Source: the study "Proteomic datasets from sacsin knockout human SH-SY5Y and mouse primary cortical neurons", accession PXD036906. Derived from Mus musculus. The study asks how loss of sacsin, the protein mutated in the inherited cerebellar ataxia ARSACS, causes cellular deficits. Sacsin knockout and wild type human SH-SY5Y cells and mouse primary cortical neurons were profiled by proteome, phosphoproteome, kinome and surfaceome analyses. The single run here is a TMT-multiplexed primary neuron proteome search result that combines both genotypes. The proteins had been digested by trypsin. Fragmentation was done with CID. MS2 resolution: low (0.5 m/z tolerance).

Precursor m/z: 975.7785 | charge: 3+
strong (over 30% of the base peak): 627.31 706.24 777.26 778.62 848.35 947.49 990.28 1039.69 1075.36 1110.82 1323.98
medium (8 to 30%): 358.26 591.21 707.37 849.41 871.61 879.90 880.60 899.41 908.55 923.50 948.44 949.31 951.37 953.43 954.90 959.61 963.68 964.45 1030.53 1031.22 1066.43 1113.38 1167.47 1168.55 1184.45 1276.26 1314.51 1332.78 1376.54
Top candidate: (+229.16)-QPGDPSNTSAEDGADSGYVAADDTLSR (good, 90%)
Modifications: a TMT 6/10/11-plex tag on the N-terminus | Formula: C116[13C]4H186N33[15N]O51 | Calculated mass: 2924.3111 Da | Error: +0.9 ppm | Share of listed intensity explained: 79% | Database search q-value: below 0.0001 | Measured neutral mass: 2924.314 Da
Peak labels:
  358.26 b1+
  591.21 y5+
  627.31 b4+
  706.24 y6+
  777.26 y7+
  778.62 b14++
  848.35 y8+
  849.41 y8+ isotope
  871.61 y17++
  879.90 b16++
  899.41 b17-H2O++
  908.55 b17++
  947.49 y9+
  948.44 y9+ isotope
  990.28 b18++
  1030.53 b19-H2O++
  1039.69 b19++
  1075.36 b20++
  1110.82 b21++
  1113.38 b9+
  1167.47 y11+
  1184.45 b10+
  1276.26 b24++
  1332.78 b25++
  1376.54 b26++